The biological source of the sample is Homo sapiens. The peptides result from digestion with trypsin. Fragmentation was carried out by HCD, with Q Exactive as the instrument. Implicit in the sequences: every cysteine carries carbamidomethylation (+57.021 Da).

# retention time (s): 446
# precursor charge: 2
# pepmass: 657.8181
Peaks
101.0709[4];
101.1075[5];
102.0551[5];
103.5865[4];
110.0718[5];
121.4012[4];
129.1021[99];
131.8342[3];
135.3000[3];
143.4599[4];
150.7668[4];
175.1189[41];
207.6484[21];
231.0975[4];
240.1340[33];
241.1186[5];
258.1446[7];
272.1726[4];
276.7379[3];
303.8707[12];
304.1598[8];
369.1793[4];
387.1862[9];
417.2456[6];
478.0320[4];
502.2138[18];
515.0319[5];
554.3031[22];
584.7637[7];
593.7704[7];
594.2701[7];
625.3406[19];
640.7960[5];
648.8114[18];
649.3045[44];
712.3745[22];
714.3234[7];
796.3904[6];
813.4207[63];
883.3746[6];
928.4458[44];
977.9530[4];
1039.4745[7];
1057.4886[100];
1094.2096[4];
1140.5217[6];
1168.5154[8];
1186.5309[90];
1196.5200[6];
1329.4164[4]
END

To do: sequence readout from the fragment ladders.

The precursor ion (m/z 657.8181, charge 2+) has a neutral mass of 1313.622 Da.

y ladder as read from the C-terminus, with water plus a proton (19.018) as the base:
y1 175.1189: +156.1011 = R
y2 304.1598: +129.0409 = E
y3 417.2456: +113.0858 = L/I
y4 554.3031: +137.0575 = H
y5 625.3406: +71.0375 = A
y6 712.3745: +87.0339 = S
y7 813.4207: +101.0462 = T
y8 928.4458: +115.0251 = D
y9 1057.4886: +129.0428 = possibly E
y10 1186.5309: +129.0423 = E
Intact peptide (MH+) less the final y ion: 128.10 = K

With a proton (1.007) as the starting point, the b ladder from the N-terminus reads:
b2 258.1446: +257.1373 = a gap that could be E + K, or R + T
b3 387.1862: +129.0416 = possibly E
b4 502.2138: +115.0276 = D
b? 1140.5217: +638.3079 = a stretch of undetermined residues
From the end of the b ladder to the whole peptide (MH+, less water): 156.10 = R

What the steps support is KE[gap 129.0416]DTSAHLER; they leave the rest open. Any L could be I.

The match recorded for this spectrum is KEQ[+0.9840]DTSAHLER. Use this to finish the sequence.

Gap 129.0416 -> Q[+0.9840] (129.043)
Total: 1313.621 Da calculated, 1313.622 Da from the precursor.

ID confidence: confident, 99%
Fragment assignments: [(101.1075, "a1"), (102.0551, "E immonium"), (110.0718, "H immonium"), (175.1189, "y1"), (240.1340, "b2-H2O"), (241.1186, "b2-NH3"), (258.1446, "b2"), (304.1598, "y2"), (369.1793, "b3-H2O"), (387.1862, "b3"), (417.2456, "y3"), (502.2138, "b4"), (554.3031, "y4"), (584.7637, "y10-H2O²⁺"), (593.7704, "y10²⁺"), (594.2701, "y10²⁺ 13C"), (625.3406, "y5"), (648.8114, "p-H2O²⁺"), (649.3045, "p-NH3²⁺"), (712.3745, "y6"), (796.3904, "y7-NH3"), (813.4207, "y7"), (928.4458, "y8"), (1039.4745, "y9-H2O"), (1057.4886, "y9"), (1140.5217, "b10"), (1168.5154, "y10-H2O"), (1186.5309, "y10")]